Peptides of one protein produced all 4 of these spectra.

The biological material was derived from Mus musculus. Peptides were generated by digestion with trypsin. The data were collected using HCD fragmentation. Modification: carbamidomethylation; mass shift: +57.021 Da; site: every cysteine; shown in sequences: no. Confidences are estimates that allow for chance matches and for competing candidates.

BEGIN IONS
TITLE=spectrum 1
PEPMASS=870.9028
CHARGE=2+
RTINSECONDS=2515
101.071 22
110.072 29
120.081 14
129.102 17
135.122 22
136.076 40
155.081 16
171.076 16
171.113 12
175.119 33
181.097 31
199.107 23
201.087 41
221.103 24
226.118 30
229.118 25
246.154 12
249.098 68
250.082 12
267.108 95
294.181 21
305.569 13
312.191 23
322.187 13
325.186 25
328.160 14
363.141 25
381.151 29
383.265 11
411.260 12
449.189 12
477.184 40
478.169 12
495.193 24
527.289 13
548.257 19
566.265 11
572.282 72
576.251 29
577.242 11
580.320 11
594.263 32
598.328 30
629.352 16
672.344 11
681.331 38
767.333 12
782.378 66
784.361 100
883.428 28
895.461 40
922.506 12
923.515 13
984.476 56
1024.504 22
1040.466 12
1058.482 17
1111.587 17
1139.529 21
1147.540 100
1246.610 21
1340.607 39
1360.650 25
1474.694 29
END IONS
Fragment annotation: 175.119 = y1 +R, 322.187 = y2 +F, 572.282 = y4 +SY, 784.361 = y6 +PD, 883.428 = y7 +V, 984.476 = y8 +T, 1147.540 = y9 +Y, 1246.610 = y10 +V, 1360.650 = y11 +N, 1474.694 = y12 +N, 267.108 = b2 +EH, 381.151 = b3 +N, 495.193 = b4 +N, 594.263 = b5 +V, 767.333 = y6-NH3, 249.098 = b2-H2O, 363.141 = b3-H2O, 477.184 = b4-H2O, 478.169 = b4-NH3, 576.251 = b5-H2O, 577.242 = b5-NH3, 566.265 = a5, 328.160 = int. NNV, 110.072 = immonium H, 120.081 = immonium F, 136.076 = immonium Y
Proposed peptide: EHNNVYTVPDSYFR
Match confidence: firm, 99%

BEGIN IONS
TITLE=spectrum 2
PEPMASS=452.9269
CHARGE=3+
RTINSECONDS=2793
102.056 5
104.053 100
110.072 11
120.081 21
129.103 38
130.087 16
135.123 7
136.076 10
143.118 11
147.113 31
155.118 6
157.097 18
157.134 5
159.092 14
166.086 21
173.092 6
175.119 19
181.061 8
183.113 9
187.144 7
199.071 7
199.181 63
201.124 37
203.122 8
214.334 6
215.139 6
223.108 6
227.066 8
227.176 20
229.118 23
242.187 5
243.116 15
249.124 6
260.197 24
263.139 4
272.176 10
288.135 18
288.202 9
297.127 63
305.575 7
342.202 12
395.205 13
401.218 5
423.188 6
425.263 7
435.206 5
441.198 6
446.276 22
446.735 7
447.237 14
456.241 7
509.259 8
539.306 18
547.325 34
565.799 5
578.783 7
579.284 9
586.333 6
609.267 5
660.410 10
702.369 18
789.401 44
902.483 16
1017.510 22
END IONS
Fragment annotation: 175.119 = y1 +R, 288.202 = y2 +L, 425.263 = y3 +H, 539.306 = y4 +N, 702.369 = y5 +Y, 789.401 = y6 +S, 395.205 = y6(2+), 902.483 = y7 +L, 1017.510 = y8 +D, 509.259 = y8(2+), 565.799 = y9(2+) +L, 227.176 = b2 +IL, 199.181 = a2, 342.202 = int. LLD, 110.072 = immonium H, 136.076 = immonium Y
Proposed peptide: ILLDLSYNHLR
Match confidence: firm, 99%

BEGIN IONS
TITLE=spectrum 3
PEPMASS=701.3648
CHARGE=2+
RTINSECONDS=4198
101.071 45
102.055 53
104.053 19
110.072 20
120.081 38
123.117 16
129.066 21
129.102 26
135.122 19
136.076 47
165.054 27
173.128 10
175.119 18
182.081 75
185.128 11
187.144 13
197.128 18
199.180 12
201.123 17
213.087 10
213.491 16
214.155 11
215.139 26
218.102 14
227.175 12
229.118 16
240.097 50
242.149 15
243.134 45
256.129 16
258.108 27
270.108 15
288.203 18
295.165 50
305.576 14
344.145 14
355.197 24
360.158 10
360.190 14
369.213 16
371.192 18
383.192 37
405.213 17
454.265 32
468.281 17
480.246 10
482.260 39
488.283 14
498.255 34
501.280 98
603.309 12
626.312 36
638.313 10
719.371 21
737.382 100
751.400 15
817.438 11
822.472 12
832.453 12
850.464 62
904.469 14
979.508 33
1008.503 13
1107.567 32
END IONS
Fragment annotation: 182.081 = y1 +Y, 295.165 = y2 +L, 197.128 = b2 +VP, 482.260 = b5 +DGL, 737.382 = b8 +PSA, 850.464 = b9 +L, 979.508 = b10 +E, 1107.567 = b11 +Q, 405.213 = y3-H2O, 719.371 = b8-H2O, 832.453 = b9-H2O, 454.265 = a5, 822.472 = a9, 256.129 = int. PSA, 270.108 = int. PDG, 355.197 = int. GLPS, 369.213 = int. LPSA, 371.192 = int. LEQ, 383.192 = int. PDGL, 480.246 = int. PDGLP, 498.255 = int. PSALE, 626.312 = int. PSALEQ, 101.071 = immonium Q, 102.055 = immonium E, 136.076 = immonium Y
Proposed peptide: VPDGLPSALEQLY
Match confidence: firm, 99%

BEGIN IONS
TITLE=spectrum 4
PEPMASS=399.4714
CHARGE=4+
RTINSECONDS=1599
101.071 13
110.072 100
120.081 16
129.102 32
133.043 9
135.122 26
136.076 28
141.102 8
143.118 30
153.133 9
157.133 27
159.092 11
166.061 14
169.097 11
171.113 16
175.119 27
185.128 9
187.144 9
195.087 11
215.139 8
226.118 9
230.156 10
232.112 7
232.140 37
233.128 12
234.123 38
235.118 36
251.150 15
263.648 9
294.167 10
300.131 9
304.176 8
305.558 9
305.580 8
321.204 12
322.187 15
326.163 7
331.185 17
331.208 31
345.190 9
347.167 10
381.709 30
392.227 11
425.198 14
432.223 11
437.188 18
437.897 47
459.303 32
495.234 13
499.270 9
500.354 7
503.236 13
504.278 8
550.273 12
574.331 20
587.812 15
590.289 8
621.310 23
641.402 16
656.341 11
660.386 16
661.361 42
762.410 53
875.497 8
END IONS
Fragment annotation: 175.119 = y1 +R, 232.140 = y2 +G, 331.208 = y3 +V, 459.303 = y4 +K, 230.156 = y4(2+), 574.331 = y5 +D, 661.361 = y6 +S, 331.185 = y6(2+), 762.410 = y7 +T, 381.709 = y7(2+), 875.497 = y8 +I, 587.812 = y11(2+) +GNQ, 656.341 = y12(2+) +H, 437.897 = y12(3+), 499.270 = y14(3+) +AL, 171.113 = b2 +VA, 143.118 = a2, 157.133 = int. AL-CO, 185.128 = int. AL, 187.144 = int. IT-CO, 195.087 = int. HG, 215.139 = int. IT, 251.150 = int. LH, 300.131 = int. GNQ, 322.187 = int. ALH, 437.188 = int. HGNQ, 101.071 = immonium Q, 110.072 = immonium H
Proposed peptide: VALHGNQITSDKVGR
Match confidence: firm, 99%

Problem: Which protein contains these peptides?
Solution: Fibromodulin (Fmod, P50608).

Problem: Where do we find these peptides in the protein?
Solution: VALHGNQITSDKVGR (134-148), ILLDLSYNHLR (226-236), VPDGLPSALEQLY (238-250), EHNNVYTVPDSYFR (252-265).

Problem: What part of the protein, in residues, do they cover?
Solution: In residues: 53 of 376, or 14%.